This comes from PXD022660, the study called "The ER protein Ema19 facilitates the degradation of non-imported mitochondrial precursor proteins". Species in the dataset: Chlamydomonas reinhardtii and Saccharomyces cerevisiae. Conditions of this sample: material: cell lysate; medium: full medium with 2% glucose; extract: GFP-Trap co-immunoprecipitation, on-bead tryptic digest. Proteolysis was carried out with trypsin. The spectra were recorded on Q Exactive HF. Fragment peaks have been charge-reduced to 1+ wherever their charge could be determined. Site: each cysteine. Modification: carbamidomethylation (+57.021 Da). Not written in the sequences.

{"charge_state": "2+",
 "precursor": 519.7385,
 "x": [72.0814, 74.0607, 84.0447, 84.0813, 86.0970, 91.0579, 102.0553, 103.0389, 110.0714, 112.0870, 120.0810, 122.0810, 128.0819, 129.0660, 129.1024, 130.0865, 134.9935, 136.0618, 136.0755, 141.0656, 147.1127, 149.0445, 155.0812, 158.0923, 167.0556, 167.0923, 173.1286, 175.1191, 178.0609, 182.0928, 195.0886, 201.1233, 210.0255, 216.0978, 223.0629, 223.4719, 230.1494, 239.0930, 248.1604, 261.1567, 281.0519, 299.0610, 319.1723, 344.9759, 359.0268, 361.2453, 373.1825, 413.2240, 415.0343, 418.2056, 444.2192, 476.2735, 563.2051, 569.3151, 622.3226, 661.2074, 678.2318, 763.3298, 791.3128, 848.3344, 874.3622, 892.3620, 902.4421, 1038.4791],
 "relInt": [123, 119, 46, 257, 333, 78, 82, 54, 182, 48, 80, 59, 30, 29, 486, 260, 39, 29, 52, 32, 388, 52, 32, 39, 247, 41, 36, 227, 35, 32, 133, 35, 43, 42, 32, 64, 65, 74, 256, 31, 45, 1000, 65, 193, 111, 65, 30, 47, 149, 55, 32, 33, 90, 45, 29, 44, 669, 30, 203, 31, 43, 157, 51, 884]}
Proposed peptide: RMCDDITK 99%
Modified residues: only the fixed ones; Chemical formula: C40H71N13O15S2; Precursor error: -0.9 ppm; Cleavages seen: 4 of 7; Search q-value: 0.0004; Species: Saccharomyces cerevisiae; Neutral mass: 1037.462 Da
Matched peaks:
74.06 Imm-T
84.08 Imm-K-NH3
86.10 Imm-L/I
112.09 Imm-R-NH3
129.10 y1-H2O+
130.09 y1-NH3+
147.11 y1+
230.15 y2-H2O+
248.16 y2+
361.25 y3+
476.27 y4+
563.21 b4+
661.21 b5-NH3+
678.23 b5+
791.31 b6+
874.36 b7-H2O+
892.36 b7+